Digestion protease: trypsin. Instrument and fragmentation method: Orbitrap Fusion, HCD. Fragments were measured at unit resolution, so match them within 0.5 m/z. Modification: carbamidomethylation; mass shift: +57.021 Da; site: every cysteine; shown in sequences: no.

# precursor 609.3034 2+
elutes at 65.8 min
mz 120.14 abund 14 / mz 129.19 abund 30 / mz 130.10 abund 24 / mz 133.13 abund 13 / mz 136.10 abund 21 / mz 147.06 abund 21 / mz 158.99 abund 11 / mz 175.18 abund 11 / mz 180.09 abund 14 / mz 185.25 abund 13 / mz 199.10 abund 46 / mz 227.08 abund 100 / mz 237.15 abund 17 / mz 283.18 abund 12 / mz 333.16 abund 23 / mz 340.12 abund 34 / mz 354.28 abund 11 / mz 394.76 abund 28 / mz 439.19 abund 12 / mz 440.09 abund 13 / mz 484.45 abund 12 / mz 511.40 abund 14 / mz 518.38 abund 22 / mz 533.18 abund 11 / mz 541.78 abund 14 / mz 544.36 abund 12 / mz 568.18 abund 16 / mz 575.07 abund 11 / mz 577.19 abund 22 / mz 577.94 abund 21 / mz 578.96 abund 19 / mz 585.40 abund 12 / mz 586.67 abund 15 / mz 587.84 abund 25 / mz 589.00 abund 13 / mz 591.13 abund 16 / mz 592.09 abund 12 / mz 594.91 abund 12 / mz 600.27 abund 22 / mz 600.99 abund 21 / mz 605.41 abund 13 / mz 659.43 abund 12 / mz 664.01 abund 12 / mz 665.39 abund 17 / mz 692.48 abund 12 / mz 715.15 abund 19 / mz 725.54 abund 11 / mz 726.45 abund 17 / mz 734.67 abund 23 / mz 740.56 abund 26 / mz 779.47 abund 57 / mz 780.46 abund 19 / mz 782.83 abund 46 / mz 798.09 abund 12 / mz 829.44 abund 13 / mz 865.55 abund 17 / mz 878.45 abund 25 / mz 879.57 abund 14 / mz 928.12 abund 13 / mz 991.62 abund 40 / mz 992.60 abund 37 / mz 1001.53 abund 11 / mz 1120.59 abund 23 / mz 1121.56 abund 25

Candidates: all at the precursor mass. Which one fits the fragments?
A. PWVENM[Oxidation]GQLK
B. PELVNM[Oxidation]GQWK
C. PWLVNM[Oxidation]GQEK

The answer is B.

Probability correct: 0.99
Fragment assignments:
y1-H2O 129.19
y1 147.06
imm. W 158.99
a2 199.10
b2 227.08
y2 333.16
b3 340.12
b4 439.19
y4 518.38
precursor-H2O^2 600.27
y5 665.39
y6 779.47
y6+i 780.46
y7 878.45
y7+i 879.57
y8 991.62
y9 1120.59